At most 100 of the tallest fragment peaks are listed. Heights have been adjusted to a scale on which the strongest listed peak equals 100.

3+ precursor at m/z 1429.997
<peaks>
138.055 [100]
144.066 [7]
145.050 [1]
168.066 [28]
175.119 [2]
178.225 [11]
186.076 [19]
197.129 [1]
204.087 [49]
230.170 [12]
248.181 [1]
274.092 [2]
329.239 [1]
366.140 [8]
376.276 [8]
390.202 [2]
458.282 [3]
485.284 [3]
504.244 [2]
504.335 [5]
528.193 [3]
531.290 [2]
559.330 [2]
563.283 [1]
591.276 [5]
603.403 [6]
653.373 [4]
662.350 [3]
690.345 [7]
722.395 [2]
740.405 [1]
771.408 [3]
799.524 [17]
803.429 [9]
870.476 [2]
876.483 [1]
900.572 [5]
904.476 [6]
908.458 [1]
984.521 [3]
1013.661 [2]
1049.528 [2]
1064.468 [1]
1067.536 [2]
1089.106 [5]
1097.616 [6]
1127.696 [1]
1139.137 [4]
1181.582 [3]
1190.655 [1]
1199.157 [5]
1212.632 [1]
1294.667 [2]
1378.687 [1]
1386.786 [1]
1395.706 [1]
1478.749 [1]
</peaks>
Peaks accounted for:
- y1 +K[TMT6plex], 376.276
- y2 +Q, 504.335
- y3 +V, 603.403
- y5 +PV, 799.524
- y6 +T, 900.572
- y7 +L, 1013.661
- y8 +N, 1127.696
- b1 +[TMT6plex]-C[Carbamidomethyl], 390.202
- b2 +N, 504.244
- b3 +S, 591.276
- b4 +V, 690.345
- b5 +L, 803.429
- b6 +T, 904.476
- b7 +Y, 1067.536
- b8 +N, 1181.582
- b9 +L, 1294.667
- b10 +T, 1395.706
- b7-H2O, 1049.528
- b10-NH3, 1378.687
- a3, 563.283
- a4, 662.350
- a6, 876.483
- HexNAc fragment, 138.055
- HexNAc fragment, 144.066
- HexNAc-2H2O, 168.066
- HexNAc-H2O, 186.076
- HexNAc, 204.087
- HexHexNAc, 366.140
- Hex2HexNAc, 528.193
- Y0++, 1097.616
- Y1++, 1199.157
- internal PV, 197.129
- cleaved tag, 230.170
Putative IDs:
1. [TMT6plex]-C[Carbamidomethyl]NSVLTYNLTPVVQK[TMT6plex], glycosylated (about 2093 Da of glycan, composition uncertain), taking the precursor as the M+1 isotope peak (90%)
Precursor neutral mass: 4286.969 Da

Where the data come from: Taxon: Mus musculus. Phosphoproteomic comparison of IRE1 knockout mouse embryonic fibroblasts with knockout cells re-expressing HA-tagged IRE1, grown in 25 mM glucose medium. Biological replicates of both genotypes were TMT-labelled, pooled and analysed in a single multiplexed run after phosphopeptide enrichment. Experimental condition: strain: mouse embryonic fibroblasts; material: cells; medium: 25 mM glucose medium; extract: Fe-NTA phosphopeptide enrichment; mixed genotypes: IRE1 knockout and IRE1 knockout with IRE1-HA re-expression. Peptides were generated by digestion with trypsin. Run on Orbitrap Fusion Lumos, fragmented with HCD.